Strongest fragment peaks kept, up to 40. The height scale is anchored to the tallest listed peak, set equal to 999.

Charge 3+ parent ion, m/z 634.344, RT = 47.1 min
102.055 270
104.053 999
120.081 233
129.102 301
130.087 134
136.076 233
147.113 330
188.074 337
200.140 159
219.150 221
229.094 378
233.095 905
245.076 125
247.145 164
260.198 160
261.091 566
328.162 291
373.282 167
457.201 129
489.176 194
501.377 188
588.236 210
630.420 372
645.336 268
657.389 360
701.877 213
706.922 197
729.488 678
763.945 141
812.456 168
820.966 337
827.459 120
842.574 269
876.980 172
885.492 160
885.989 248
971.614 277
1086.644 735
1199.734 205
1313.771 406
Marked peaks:
147.11: y(1)
260.20: y(2)
373.28: y(3)
501.38: y(4)
630.42: y(5)
729.49: y(6)
842.57: y(7)
971.61: y(8)
1086.64: y(9)
1199.73: y(10)
1313.77: y(11)
657.39: y(11)++
706.92: y(12)++
763.95: y(13)++
820.97: y(14)++
885.49: y(15)++
261.09: b(2)
489.18: b(4)
129.10: y(1)-H2O
130.09: y(1)-NH3
812.46: y(14)-NH3++
876.98: y(15)-NH3++
233.10: a(2)
229.09: NN internal
245.08: DE internal
328.16: NNV internal
457.20: ENNV internal
102.06: E immonium
104.05: M immonium
885.99: y(15)++ isotope
Candidate: MENNVNIDEIVEKLLK
Confidence: 0.99
Runners-up: none found
PTMs: none
Theoretical neutral mass: 1899.9976 Da
Backbone bonds with an ion: 15 of 15
Species: Methanococcus maripaludis
Measured neutral mass: 1900.010 Da
Order not fixed by the main ion series: none

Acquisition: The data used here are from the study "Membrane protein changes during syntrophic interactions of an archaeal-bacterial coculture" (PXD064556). Species listed for the study: Nitratidesulfovibrio vulgaris str. Hildenborough and Methanococcus maripaludis S2. Sample conditions: treatment: monoculture; material: whole cells; medium: CCMA medium, anaerobic, 37 °C; time: stationary phase. The peptides result from digestion with trypsin. Acquired on Orbitrap Exploris 480 with HCD.